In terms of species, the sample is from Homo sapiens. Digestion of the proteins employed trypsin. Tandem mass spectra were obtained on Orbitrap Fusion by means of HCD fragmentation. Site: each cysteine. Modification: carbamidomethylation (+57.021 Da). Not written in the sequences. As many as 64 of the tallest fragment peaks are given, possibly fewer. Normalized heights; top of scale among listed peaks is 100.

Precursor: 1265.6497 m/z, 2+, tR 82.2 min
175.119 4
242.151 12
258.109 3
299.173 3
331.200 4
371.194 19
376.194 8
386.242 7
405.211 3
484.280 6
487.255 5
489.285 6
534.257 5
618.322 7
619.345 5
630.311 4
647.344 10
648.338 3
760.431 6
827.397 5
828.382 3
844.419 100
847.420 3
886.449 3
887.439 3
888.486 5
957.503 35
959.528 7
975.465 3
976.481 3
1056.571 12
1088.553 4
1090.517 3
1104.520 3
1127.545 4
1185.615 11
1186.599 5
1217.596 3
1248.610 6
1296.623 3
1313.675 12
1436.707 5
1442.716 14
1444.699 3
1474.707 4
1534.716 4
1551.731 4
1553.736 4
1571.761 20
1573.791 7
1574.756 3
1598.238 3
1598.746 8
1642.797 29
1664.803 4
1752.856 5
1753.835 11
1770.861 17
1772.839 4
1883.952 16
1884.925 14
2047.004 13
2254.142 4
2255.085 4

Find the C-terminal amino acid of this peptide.
Arginine (R)

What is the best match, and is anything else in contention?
{"LQEIYLQAEEQEVLPEELSNR": 0.99}

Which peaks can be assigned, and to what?
175.119: y1
376.194: y3
489.285: y4
618.322: y5
844.419: y7
957.503: y8
1056.571: y9
1185.615: y10
1313.675: y11
1442.716: y12
1571.761: y13
1642.797: y14
1770.861: y15
1883.952: y16
2047.004: y17
242.151: b2
371.194: b3
484.280: b4
647.344: b5
760.431: b6
888.486: b7
959.528: b8
1088.553: b9
1217.596: b10
1474.707: b12
1573.791: b13
827.397: y7-NH3
648.338: y11-H2O^2
1553.736: y13-H2O
1752.856: y15-H2O
1753.835: y15-NH3
630.311: b5-NH3
619.345: a5
258.109: internal QE
405.211: internal YLQ
534.257: internal QEIY